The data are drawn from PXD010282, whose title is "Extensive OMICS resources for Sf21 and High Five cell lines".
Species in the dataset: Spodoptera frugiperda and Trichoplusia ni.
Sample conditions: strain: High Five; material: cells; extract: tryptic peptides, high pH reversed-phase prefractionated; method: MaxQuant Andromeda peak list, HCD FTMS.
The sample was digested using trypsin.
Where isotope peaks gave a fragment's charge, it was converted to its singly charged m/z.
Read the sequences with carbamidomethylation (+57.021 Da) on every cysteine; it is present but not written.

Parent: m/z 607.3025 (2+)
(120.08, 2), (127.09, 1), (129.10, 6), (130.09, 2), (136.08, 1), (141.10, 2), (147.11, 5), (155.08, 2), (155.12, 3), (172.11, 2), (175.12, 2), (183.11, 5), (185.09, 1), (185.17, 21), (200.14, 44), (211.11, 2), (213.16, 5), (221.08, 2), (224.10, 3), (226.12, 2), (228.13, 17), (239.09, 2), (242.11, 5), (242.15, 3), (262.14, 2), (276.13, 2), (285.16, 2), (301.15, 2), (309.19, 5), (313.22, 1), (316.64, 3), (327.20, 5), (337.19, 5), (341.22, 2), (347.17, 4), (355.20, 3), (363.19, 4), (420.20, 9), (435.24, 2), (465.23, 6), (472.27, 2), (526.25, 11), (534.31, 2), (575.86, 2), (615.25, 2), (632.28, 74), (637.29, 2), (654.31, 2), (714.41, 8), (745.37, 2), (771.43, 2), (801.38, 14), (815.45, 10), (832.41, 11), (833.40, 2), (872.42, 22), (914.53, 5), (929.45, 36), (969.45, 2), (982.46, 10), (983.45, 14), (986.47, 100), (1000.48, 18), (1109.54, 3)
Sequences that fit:
1. NIGPSIPDNMR	high, 99%
Mods: none
Calculated mass: 1212.5921 Da
Error: -1.4 ppm
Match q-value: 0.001
Observed mass: 1212.590 Da
Order not shown by the fragments: N1-I2, P4-S5, P7-D8, N9-M10
Fragment matches:
(120.08, 2) <unassigned>, (127.09, 1) <GP-CO internal>, (129.10, 6) <unassigned>, (130.09, 2) <unassigned>, (136.08, 1) <unassigned>, (141.10, 2) <unassigned>, (147.11, 5) <unassigned>, (155.08, 2) <GP internal>, (155.12, 3) <unassigned>, (172.11, 2) <unassigned>, (175.12, 2) <y1>, (183.11, 5) <unassigned>, (185.09, 1) <PS internal>, (185.17, 21) <unassigned>, (200.14, 44) <a2>, (211.11, 2) <b2-NH3>, (213.16, 5) <unassigned>, (221.08, 2) <unassigned>, (224.10, 3) <GPS-H2O internal>, (226.12, 2) <unassigned>, (228.13, 17) <b2>, (239.09, 2) <unassigned>, (242.11, 5) <GPS internal>, (242.15, 3) <unassigned>, (262.14, 2) <unassigned>, (276.13, 2) <unassigned>, (285.16, 2) <b3>, (301.15, 2) <unassigned>, (309.19, 5) <unassigned>, (313.22, 1) <unassigned>, (316.64, 3) <y5 2+>, (327.20, 5) <unassigned>, (337.19, 5) <unassigned>, (341.22, 2) <unassigned>, (347.17, 4) <unassigned>, (355.20, 3) <IGPS internal>, (363.19, 4) <unassigned>, (420.20, 9) <y3>, (435.24, 2) <unassigned>, (465.23, 6) <y8 2+>, (472.27, 2) <unassigned>, (526.25, 11) <unassigned>, (534.31, 2) <unassigned>, (575.86, 2) <unassigned>, (615.25, 2) <y5-NH3>, (632.28, 74) <y5>, (637.29, 2) <unassigned>, (654.31, 2) <unassigned>, (714.41, 8) <unassigned>, (745.37, 2) <y6>, (771.43, 2) <unassigned>, (801.38, 14) <unassigned>, (815.45, 10) <unassigned>, (832.41, 11) <unassigned>, (833.40, 2) <unassigned>, (872.42, 22) <unassigned>, (914.53, 5) <unassigned>, (929.45, 36) <y8>, (969.45, 2) <y9-NH3>, (982.46, 10) <unassigned>, (983.45, 14) <unassigned>, (986.47, 100) <y9>, (1000.48, 18) <unassigned>, (1109.54, 3) <unassigned>